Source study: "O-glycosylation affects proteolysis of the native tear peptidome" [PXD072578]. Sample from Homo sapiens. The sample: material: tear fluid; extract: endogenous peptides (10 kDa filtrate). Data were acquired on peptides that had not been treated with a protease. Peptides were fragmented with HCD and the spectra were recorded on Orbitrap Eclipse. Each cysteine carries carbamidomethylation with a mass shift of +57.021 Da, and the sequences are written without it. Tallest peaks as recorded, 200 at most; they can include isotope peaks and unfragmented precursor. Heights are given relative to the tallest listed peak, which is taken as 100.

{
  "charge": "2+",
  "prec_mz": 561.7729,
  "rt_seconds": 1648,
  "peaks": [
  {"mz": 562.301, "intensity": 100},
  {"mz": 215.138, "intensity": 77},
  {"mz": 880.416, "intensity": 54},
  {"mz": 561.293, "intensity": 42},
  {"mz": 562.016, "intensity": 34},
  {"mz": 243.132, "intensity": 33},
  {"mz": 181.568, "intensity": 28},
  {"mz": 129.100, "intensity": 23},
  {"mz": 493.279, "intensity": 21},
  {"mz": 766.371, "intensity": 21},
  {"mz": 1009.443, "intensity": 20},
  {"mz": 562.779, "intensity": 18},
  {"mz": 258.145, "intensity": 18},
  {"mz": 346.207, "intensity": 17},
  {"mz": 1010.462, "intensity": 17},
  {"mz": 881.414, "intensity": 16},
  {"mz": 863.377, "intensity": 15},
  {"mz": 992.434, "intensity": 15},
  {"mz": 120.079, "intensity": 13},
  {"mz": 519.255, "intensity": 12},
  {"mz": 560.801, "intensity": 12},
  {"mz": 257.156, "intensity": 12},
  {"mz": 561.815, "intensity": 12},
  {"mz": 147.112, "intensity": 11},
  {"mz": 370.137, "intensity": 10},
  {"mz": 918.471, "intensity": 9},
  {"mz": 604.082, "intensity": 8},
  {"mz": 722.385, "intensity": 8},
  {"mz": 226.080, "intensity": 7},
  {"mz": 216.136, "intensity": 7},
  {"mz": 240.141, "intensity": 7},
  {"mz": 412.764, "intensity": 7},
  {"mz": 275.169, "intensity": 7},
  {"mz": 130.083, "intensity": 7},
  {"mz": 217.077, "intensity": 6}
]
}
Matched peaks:
120.079: F immonium
129.100: y1-H2O
130.083: y1-NH3
147.112: y1
215.138: a2
243.132: b2
258.145: y2-NH3
275.169: y2
346.207: y3
493.279: y4
766.371: y7
863.377: y8-NH3
880.416: y8
881.414: y8 M+1
992.434: y9-NH3
1009.443: y9
Peptide call: IENGSEFAQK
ID confidence: 0.99
Modified residues: none | Error: -3.6 ppm | Share of listed intensity explained: 51% | Bonds covered: 7 of 9 | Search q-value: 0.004 | Source protein: Extracellular glycoprotein lacritin (LACRT, Q9GZZ8) | Protein positions: 117-126 | Organism: Homo sapiens | Precursor neutral mass: 1121.531 Da | Stretches of unproven order: G4-E6